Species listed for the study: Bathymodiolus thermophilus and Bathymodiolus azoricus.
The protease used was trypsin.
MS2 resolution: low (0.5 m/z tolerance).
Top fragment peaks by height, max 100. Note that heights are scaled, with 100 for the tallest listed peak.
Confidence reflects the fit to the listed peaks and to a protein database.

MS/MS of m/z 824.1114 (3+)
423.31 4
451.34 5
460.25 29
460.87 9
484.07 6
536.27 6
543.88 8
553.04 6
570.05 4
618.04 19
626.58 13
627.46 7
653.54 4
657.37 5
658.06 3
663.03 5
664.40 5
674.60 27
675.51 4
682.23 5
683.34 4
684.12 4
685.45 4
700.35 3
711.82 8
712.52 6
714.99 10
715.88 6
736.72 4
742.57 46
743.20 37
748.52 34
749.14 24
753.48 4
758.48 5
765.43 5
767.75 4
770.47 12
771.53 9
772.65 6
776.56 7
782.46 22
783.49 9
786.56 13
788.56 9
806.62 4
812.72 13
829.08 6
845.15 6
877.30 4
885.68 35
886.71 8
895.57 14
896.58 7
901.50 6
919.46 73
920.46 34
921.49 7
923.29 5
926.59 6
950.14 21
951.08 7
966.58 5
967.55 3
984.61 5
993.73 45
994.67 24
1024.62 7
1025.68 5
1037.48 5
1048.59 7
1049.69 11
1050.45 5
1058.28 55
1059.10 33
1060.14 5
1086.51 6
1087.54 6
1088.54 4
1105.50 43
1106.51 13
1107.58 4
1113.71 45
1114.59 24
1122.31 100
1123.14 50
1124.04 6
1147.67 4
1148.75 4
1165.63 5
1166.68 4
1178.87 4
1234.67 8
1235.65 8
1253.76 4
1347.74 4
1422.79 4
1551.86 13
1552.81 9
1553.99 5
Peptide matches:
#1 IGVGEAVGVIAAQSIGEPGTQLTM(+15.99)R (90%)
PTMs: oxidation on M24
Elemental formula: C105H180N30O36S
Theoretical neutral mass: 2469.2897 Da
Share of listed intensity explained: 32%
Bonds covered: 11 of 24
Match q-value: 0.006
Neutral mass: 2469.312 Da
Annotated peaks:
mz,ion
423.31,y3
460.25,y8^2
536.27,y4
618.04,b14-H2O^2
664.40,y5
674.60,b15-H2O^2
711.82,b16^2
765.43,y6
776.56,b17^2
782.46,b9
783.49,b9 13C
788.56,y15^2
895.57,b10
896.58,b10 13C
901.50,y8-H2O
919.46,y8
920.46,y8 13C
966.58,b11
967.55,b11 13C
1024.62,b22^2
1048.59,y9
1087.54,y10-H2O
1105.50,y10
1106.51,y10 13C
1147.67,b13-H2O
1165.63,b13
1166.68,b13 13C
1234.67,b14-H2O
1347.74,b15-H2O
1422.79,b16
1551.86,b17
1552.81,b17 13C